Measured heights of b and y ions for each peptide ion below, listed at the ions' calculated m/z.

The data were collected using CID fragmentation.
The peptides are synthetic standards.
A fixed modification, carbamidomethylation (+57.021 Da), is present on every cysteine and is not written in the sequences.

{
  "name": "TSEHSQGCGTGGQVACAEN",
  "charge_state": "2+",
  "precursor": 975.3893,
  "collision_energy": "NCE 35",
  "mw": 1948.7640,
  "mz_array": [318.130, 333.140, 455.188, 493.171, 523.204, 542.221, 564.208, 580.225, 644.255, 663.277, 670.279, 693.789, 727.301, 729.307, 791.335, 809.323, 816.828, 844.841, 848.357, 881.349, 887.331, 905.378, 909.362, 924.865, 944.353, 1006.426, 1045.400, 1063.447, 1102.422, 1159.443, 1223.478, 1280.499, 1287.502, 1386.570, 1408.558, 1457.607, 1495.590, 1617.638, 1632.649, 1688.675, 1761.692, 1817.718],
  "intensity_array": [9, 37, 14, 160, 3, 11, 207, 2, 7, 158, 175, 7, 64, 31, 138, 134, 23, 233, 89, 74, 225, 187, 999, 10, 116, 59, 231, 197, 129, 99, 62, 232, 415, 953, 20, 762, 49, 159, 7, 89, 4, 2],
  "ann": ["b3", "y3", "b4", "y4", "b10^2", "b5", "y5", "b12^2", "b13^2", "y6", "b6", "b14^2", "b7", "b15^2", "y7", "b16^2", "y16^2", "b17^2", "y8", "y17^2", "b8", "y9", "b18^2", "y18^2", "b9", "y10", "b10", "y11", "b11", "b12", "y12", "y13", "b13", "b14", "y14", "b15", "y15", "b16", "y16", "b17", "y17", "b18"]
}

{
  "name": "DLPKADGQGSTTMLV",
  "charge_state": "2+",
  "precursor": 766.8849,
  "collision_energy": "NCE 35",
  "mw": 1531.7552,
  "mz_array": [229.118, 231.170, 326.171, 349.179, 362.211, 413.209, 454.266, 463.258, 485.235, 525.303, 564.306, 586.283, 604.303, 640.330, 651.803, 652.829, 697.352, 708.345, 708.360, 709.371, 825.410, 836.418, 882.432, 893.440, 969.464, 1008.467, 1070.511, 1079.504, 1171.559, 1207.599, 1302.599, 1304.651, 1415.683],
  "intensity_array": [9, 28, 5, 3, 25, 4, 21, 16, 4, 26, 27, 51, 18, 61, 326, 771, 17, 999, 999, 118, 61, 16, 17, 47, 44, 23, 59, 31, 70, 6, 155, 32, 1],
  "ann": ["b2", "y2", "b3", "b7^2", "y3", "b8^2", "b4", "y4", "b10^2", "b5", "y5", "b12^2", "y12^2", "b6", "b13^2", "y13^2", "b7", "b14^2", "y7", "y14^2", "b8", "y8", "b9", "y9", "b10", "y10", "b11", "y11", "b12", "y12", "b13", "y13", "b14"]
}

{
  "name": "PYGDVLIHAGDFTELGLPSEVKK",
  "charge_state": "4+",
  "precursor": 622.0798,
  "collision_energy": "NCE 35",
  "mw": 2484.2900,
  "mz_array": [197.455, 229.806, 252.163, 261.123, 275.208, 286.508, 318.145, 324.203, 344.205, 367.217, 374.276, 400.747, 400.899, 429.258, 433.172, 448.237, 449.922, 483.756, 485.800, 503.319, 507.272, 512.267, 530.951, 532.240, 550.322, 569.780, 576.637, 590.351, 614.332, 643.314, 645.324, 652.026, 674.380, 685.049, 687.404, 693.838, 723.391, 731.893, 758.359, 758.408, 760.404, 780.402, 795.922, 796.753, 800.488, 814.901, 843.412, 857.509, 864.452, 895.467, 899.954, 920.994, 948.481, 966.504, 970.593, 977.536, 991.997, 1023.526, 1056.518, 1084.583, 1099.636, 1106.052, 1138.553, 1194.626, 1200.683, 1285.621, 1347.752, 1386.669, 1515.711, 1590.837, 1685.817, 1798.901],
  "intensity_array": [2, 2, 1, 50, 16, 2, 16, 1, 246, 5, 23, 42, 42, 51, 85, 92, 6, 49, 120, 24, 5, 12, 3, 66, 15, 68, 64, 73, 15, 51, 62, 27, 15, 115, 999, 74, 11, 38, 770, 770, 153, 3, 184, 357, 83, 71, 532, 289, 134, 12, 62, 43, 2, 15, 40, 19, 6, 9, 14, 3, 10, 4, 12, 2, 2, 4, 1, 2, 1, 1, 1, 1],
  "ann": ["y5^3", "y6^3", "y4^2", "b2", "y2", "y8^3", "b3", "y9^3", "y6^2", "y10^3", "y3", "y7^2", "y11^3", "y8^2", "b4", "b8^2", "y12^3", "b9^2", "y9^2", "y4", "y14^3", "b10^2", "y15^3", "b5", "y10^2", "b11^2", "y16^3", "y5", "y17^3", "b12^2", "b6", "y18^3", "y12^2", "y19^3", "y6", "b13^2", "y20^3", "y13^2", "b14^2", "b7", "y14^2", "b22^3", "y15^2", "y22^3", "y7", "b15^2", "b16^2", "y8", "y16^2", "b8", "b17^2", "y17^2", "b18^2", "b9", "y9", "y18^2", "b19^2", "b10", "b20^2", "y20^2", "y10", "b21^2", "b11", "y22^2", "y11", "b12", "y12", "b13", "b14", "y15", "b16", "b17"]
}

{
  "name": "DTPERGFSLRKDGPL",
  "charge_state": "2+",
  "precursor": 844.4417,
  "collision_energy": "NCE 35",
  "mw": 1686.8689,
  "mz_array": [286.176, 314.135, 401.203, 402.188, 443.177, 443.261, 502.246, 529.298, 545.306, 580.296, 599.278, 623.357, 644.344, 685.399, 701.857, 730.368, 736.404, 778.894, 786.928, 798.483, 803.368, 885.515, 890.400, 1003.484, 1032.584, 1089.605, 1159.585, 1245.706, 1287.680, 1402.707, 1459.729, 1471.802],
  "intensity_array": [5, 2, 2, 1, 2, 2, 6, 18, 6, 10, 17, 81, 171, 11, 288, 56, 43, 79, 999, 7, 9, 3, 2, 8, 1, 26, 9, 2, 1, 1, 12, 1],
  "ann": ["y3", "b3", "y4", "b7^2", "b4", "y8^2", "b9^2", "y5", "y10^2", "b10^2", "b5", "y11^2", "b11^2", "y6", "b12^2", "b13^2", "y13^2", "b14^2", "y14^2", "y7", "b7", "y8", "b8", "b9", "y9", "y10", "b10", "y11", "b11", "b12", "b13", "y13"]
}

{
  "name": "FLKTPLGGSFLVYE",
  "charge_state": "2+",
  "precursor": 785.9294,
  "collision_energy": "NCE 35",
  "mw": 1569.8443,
  "mz_array": [261.160, 311.124, 379.234, 389.255, 410.192, 451.261, 490.302, 523.276, 524.795, 581.337, 587.355, 630.871, 655.853, 670.345, 700.439, 712.395, 712.403, 757.377, 757.461, 814.398, 814.482, 871.420, 901.514, 984.504, 1048.583, 1081.556, 1161.667, 1182.604, 1260.735, 1310.699, 1423.783, 1423.798],
  "intensity_array": [27, 517, 3, 79, 80, 2, 178, 53, 13, 59, 8, 192, 83, 65, 177, 342, 342, 156, 156, 75, 75, 117, 107, 17, 112, 316, 336, 357, 999, 153, 18, 18],
  "ann": ["b2", "y2", "b7^2", "b3", "y3", "b9^2", "b4", "y4", "b10^2", "b11^2", "b5", "b12^2", "y12^2", "y5", "b6", "y13^2", "b13^2", "y6", "b7", "y7", "b8", "y8", "b9", "y9", "b10", "y10", "b11", "y11", "b12", "y12", "y13", "b13"]
}

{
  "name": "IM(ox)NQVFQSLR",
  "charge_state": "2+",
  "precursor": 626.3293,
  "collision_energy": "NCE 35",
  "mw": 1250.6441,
  "mz_array": [175.119, 261.127, 288.203, 375.170, 375.219, 375.235, 439.248, 496.270, 503.228, 503.294, 569.787, 602.297, 650.362, 749.365, 749.430, 877.424, 877.489, 964.456, 991.532, 1077.540, 1138.567],
  "intensity_array": [5, 185, 68, 405, 405, 405, 22, 62, 510, 510, 316, 309, 965, 587, 587, 273, 273, 31, 999, 74, 16],
  "ann": ["y1", "b2", "y2", "b3", "y6^2", "y3", "y7^2", "y8^2", "b4", "y4", "y9^2", "b5", "y5", "b6", "y6", "b7", "y7", "b8", "y8", "b9", "y9"]
}

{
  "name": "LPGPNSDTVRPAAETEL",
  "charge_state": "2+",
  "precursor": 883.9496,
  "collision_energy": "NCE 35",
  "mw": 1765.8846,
  "mz_array": [261.145, 268.166, 362.192, 365.218, 443.735, 479.261, 491.235, 493.269, 519.272, 562.272, 566.293, 601.307, 603.317, 633.309, 638.836, 644.823, 681.320, 701.844, 703.357, 730.362, 750.370, 753.881, 778.881, 782.368, 818.402, 827.408, 881.436, 886.463, 985.531, 1037.537, 1086.579, 1134.590, 1201.606, 1205.627, 1276.664, 1288.638, 1402.681, 1405.707, 1499.734, 1506.755, 1556.755, 1635.797, 1653.808],
  "intensity_array": [1, 3, 11, 5, 1, 10, 5, 2, 4, 8, 6, 2, 11, 7, 20, 3, 84, 4, 92, 129, 75, 58, 81, 12, 205, 999, 1, 33, 56, 112, 231, 3, 71, 19, 21, 80, 24, 24, 48, 5, 142, 1, 6],
  "ann": ["y2", "b3", "y3", "b4", "y8^2", "b5", "y4", "y9^2", "b10^2", "y5", "b6", "y11^2", "b12^2", "y6", "b13^2", "y12^2", "b7", "y13^2", "b14^2", "y7", "y14^2", "b15^2", "y15^2", "b8", "b16^2", "y16^2", "b9", "y8", "y9", "b10", "y10", "b11", "y11", "b12", "b13", "y12", "y13", "b14", "y14", "b15", "y15", "b16", "y16"]
}

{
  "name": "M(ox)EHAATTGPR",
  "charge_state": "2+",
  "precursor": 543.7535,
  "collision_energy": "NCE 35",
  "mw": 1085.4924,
  "mz_array": [175.119, 272.172, 277.085, 278.613, 301.666, 329.137, 329.193, 405.714, 408.171, 414.144, 430.241, 470.236, 485.181, 531.289, 556.218, 602.326, 657.266, 673.363, 758.314, 810.422, 815.335, 912.388, 939.464],
  "intensity_array": [27, 25, 27, 16, 18, 126, 126, 999, 26, 171, 130, 25, 196, 401, 66, 437, 64, 565, 26, 255, 25, 30, 18],
  "ann": ["y1", "y2", "b2", "b5^2", "y6^2", "b6^2", "y3", "y8^2", "b8^2", "b3", "y4", "y9^2", "b4", "y5", "b5", "y6", "b6", "y7", "b7", "y8", "b8", "b9", "y9"]
}

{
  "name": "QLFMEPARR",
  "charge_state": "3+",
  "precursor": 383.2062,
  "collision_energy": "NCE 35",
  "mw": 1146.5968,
  "mz_array": [166.114, 175.119, 201.632, 242.150, 250.159, 314.680, 331.220, 380.200, 389.218, 402.257, 453.734, 487.250, 499.310, 510.276, 520.259, 628.353, 649.301, 759.393, 817.391, 906.461],
  "intensity_array": [6, 83, 21, 78, 893, 999, 36, 21, 9, 14, 864, 11, 102, 68, 14, 4, 14, 2, 1, 2],
  "ann": ["y2^2", "y1", "y3^2", "b2", "y4^2", "y5^2", "y2", "y6^2", "b3", "y3", "y7^2", "b8^2", "y4", "y8^2", "b4", "y5", "b5", "y6", "b7", "y7"]
}

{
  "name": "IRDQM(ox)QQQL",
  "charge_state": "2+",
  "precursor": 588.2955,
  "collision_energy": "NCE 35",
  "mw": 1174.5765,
  "mz_array": [257.143, 260.160, 270.192, 330.660, 385.219, 388.219, 394.690, 458.719, 513.278, 516.278, 522.748, 531.753, 660.313, 663.313, 788.372, 791.372, 906.399, 916.431, 1044.489, 1062.500],
  "intensity_array": [17, 90, 94, 3, 46, 31, 10, 118, 177, 65, 999, 73, 135, 74, 157, 13, 137, 312, 8, 9],
  "ann": ["b4^2", "y2", "b2", "b5^2", "b3", "y3", "b6^2", "b7^2", "b4", "y4", "b8^2", "y8^2", "b5", "y5", "b6", "y6", "y7", "b7", "b8", "y8"]
}

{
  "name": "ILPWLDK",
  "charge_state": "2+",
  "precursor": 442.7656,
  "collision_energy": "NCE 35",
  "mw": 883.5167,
  "mz_array": [147.113, 227.175, 262.140, 324.228, 329.682, 375.224, 386.224, 510.307, 561.303, 623.392, 658.356, 738.419, 771.440],
  "intensity_array": [1, 338, 2, 2, 219, 1, 3, 1, 4, 3, 999, 3, 6],
  "ann": ["y1", "b2", "y2", "b3", "y5^2", "y3", "y6^2", "b4", "y4", "b5", "y5", "b6", "y6"]
}

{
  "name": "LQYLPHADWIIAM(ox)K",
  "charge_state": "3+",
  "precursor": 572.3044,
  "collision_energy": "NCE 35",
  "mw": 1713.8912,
  "mz_array": [183.096, 239.638, 242.150, 294.148, 296.180, 365.185, 376.708, 389.220, 405.213, 412.227, 446.733, 469.740, 478.269, 482.252, 518.297, 562.780, 591.353, 599.308, 615.350, 619.322, 655.850, 675.864, 737.382, 752.409, 777.433, 784.900, 801.411, 823.446, 892.460, 938.473, 963.497, 1100.556, 1124.552, 1197.609, 1237.636, 1350.720, 1421.758],
  "intensity_array": [1, 1, 87, 3, 2, 10, 6, 1, 17, 4, 1, 6, 19, 3, 9, 22, 9, 195, 1, 3, 50, 1, 999, 1, 13, 2, 43, 1, 8, 1, 13, 1, 2, 9, 1, 1, 1],
  "ann": ["y3^2", "y4^2", "b2", "y2", "y5^2", "y3", "b6^2", "y6^2", "b3", "b7^2", "y7^2", "b8^2", "y4", "y8^2", "b4", "b9^2", "y5", "y10^2", "b5", "b10^2", "y11^2", "b11^2", "y12^2", "b6", "y6", "b13^2", "y13^2", "b7", "y7", "b8", "y8", "y9", "b9", "y10", "b10", "b11", "b12"]
}

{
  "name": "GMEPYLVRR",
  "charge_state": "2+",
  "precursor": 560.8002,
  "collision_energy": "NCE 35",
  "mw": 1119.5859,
  "mz_array": [175.119, 189.069, 272.190, 318.112, 331.220, 402.248, 415.165, 430.288, 466.769, 473.744, 532.289, 543.373, 578.228, 691.312, 706.436, 790.380, 803.489, 932.531, 946.482],
  "intensity_array": [70, 29, 13, 20, 12, 999, 10, 28, 41, 9, 48, 159, 5, 13, 15, 14, 58, 4, 123],
  "ann": ["y1", "b2", "y4^2", "b3", "y2", "y6^2", "b4", "y3", "y7^2", "b8^2", "y8^2", "y4", "b5", "b6", "y5", "b7", "y6", "y7", "b8"]
}